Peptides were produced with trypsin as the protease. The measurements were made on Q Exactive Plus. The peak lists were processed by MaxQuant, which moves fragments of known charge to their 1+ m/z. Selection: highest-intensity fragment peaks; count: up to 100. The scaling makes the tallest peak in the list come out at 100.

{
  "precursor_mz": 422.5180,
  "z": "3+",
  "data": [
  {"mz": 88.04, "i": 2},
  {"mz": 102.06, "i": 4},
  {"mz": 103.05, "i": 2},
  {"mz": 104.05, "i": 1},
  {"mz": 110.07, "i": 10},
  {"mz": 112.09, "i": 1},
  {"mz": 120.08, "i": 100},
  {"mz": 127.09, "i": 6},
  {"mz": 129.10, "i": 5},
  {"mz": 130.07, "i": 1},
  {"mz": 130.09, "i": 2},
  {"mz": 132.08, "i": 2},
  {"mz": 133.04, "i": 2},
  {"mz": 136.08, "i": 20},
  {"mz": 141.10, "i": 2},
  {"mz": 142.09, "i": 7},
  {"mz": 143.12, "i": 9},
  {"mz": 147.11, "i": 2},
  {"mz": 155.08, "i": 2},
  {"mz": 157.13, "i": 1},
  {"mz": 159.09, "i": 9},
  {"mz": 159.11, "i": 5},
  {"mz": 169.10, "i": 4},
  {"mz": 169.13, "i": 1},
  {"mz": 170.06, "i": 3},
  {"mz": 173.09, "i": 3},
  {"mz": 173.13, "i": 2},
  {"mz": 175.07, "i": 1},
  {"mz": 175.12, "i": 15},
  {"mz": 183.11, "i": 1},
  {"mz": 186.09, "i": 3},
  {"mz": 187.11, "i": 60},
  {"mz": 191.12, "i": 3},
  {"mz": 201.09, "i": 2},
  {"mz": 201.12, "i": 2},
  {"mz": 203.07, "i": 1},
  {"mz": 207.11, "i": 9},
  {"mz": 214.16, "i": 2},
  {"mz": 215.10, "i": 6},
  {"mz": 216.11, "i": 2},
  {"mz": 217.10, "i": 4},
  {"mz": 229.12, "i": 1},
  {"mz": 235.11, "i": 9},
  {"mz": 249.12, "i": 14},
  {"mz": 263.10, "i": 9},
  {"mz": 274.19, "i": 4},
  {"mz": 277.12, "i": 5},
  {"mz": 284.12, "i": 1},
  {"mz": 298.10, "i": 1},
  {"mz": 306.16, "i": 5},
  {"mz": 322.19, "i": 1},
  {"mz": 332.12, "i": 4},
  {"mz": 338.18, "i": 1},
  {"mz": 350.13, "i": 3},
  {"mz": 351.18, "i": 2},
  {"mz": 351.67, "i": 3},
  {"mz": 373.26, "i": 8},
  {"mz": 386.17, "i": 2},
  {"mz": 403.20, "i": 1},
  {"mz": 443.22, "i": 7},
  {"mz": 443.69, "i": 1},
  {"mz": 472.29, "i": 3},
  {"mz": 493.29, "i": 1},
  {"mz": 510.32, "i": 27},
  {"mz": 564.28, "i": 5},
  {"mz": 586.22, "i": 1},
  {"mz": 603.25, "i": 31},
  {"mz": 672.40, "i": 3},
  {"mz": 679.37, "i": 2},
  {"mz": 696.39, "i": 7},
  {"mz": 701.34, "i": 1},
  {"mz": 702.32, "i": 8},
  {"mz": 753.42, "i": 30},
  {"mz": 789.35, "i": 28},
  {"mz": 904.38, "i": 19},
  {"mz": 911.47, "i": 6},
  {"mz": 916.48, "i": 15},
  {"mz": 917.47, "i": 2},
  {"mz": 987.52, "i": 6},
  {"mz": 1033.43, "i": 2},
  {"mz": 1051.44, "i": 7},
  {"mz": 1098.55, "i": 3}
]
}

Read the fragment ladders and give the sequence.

At charge 3+, a precursor m/z of 422.5180 gives a neutral mass of 1264.532 Da.

y ladder (C-terminus first), start = water + proton (19.018):
y1 175.12: +156.10 = R
y2 306.16: +131.04 = M
y3 443.22: +137.06 = H
y4 603.25: +160.03 = C(+57.02)
y5 702.32: +99.07 = V
y6 789.35: +87.03 = S
y7 904.38: +115.03 = D
y8 1051.44: +147.06 = F
Spacing between the final y ion and MH+: 214.10 = a gap that fits D + V (order open)

These singly charged ions give only part of the sequence: <214.10>FDSVC[Carbamidomethyl]HMR.

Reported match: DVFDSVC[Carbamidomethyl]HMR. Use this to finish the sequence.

214.10 Da is DV, whose residues add up to 214.095.
Its calculated mass is 1264.533 Da, and the precursor gives 1264.532.

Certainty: 0.99
Peak labels: 175.12 -> y1; 306.16 -> y2; 443.22 -> y3; 603.25 -> y4; 702.32 -> y5; 789.35 -> y6; 904.38 -> y7; 1051.44 -> y8; 215.10 -> b2; 586.22 -> y4-NH3; 386.17 -> y6-H2O++; 443.69 -> y7-H2O++; 1033.43 -> y8-H2O; 88.04 -> a1; 187.11 -> a2; 175.07 -> internal DS-CO; 203.07 -> internal DS; 235.11 -> internal FD-CO; 263.10 -> internal FD; 298.10 -> internal C[Carbamidomethyl]H; 332.12 -> internal FDS-H2O; 350.13 -> internal FDS; 104.05 -> Imm-M; 110.07 -> Imm-H; 112.09 -> Imm-R-NH3; 120.08 -> Imm-F; 133.04 -> Imm-C(cam)